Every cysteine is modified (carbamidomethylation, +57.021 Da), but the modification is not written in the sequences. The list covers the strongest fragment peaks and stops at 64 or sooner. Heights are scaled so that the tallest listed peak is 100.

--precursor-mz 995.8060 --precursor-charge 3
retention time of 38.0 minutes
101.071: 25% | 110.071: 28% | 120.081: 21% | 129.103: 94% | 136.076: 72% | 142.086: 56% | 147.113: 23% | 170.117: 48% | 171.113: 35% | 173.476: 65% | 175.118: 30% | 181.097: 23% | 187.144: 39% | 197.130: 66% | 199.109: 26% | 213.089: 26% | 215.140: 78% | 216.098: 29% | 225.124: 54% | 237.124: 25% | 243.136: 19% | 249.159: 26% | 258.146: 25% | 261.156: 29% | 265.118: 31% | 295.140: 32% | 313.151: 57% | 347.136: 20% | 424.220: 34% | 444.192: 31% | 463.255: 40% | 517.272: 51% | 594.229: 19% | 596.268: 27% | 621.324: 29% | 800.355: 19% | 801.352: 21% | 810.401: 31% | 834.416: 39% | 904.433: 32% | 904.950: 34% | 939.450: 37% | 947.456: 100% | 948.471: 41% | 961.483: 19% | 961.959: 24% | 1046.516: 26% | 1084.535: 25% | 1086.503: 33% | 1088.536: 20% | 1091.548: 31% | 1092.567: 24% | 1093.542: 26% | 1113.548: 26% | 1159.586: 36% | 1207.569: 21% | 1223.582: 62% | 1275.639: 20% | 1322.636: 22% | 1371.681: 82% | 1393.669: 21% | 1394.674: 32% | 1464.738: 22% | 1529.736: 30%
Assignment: ELDPTNMTYITNQAAVHFEK(+86.04)GDYNK
Match probability: 90%
Formula: C131H197N33O45S
Precursor mass error: +3.3 ppm
Cleavages seen: 14 of 24
Protein: Stress-induced-phosphoprotein 1 (Stip1, Q60864)
Organism: Mus musculus
Stretches of unproven order: E1-L2, D3-M7, T8-I10, T11-Q13, G21-D22
Annotation:
  129.103 y1-H2O
  215.140 a2
  136.076 imm. Y
  1223.582 y9
  313.151 int PTN
  225.124 b2-H2O
  939.450 y7
  424.220 y3
  1086.503 y8
  1394.674 y11 M+1
  295.140 int PTN-H2O
  904.433 y15²⁺
  444.192 int PTNM
  810.401 y6
  261.156 y2
  110.071 imm. H
  596.268 y5
  1084.535 y18-NH3²⁺
  101.071 imm. Q
  147.113 y1
  1322.636 y10
  1464.738 y12
  120.081 imm. F
  1393.669 y11
  801.352 b7
  347.136 int TNM
  243.136 b2

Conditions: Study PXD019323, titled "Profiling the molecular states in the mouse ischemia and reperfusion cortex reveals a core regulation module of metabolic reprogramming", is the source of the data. Material from Mus musculus was analysed. Protein digestion was performed with trypsin. The fragmentation method was HCD, and the measurements were made on Q Exactive Plus.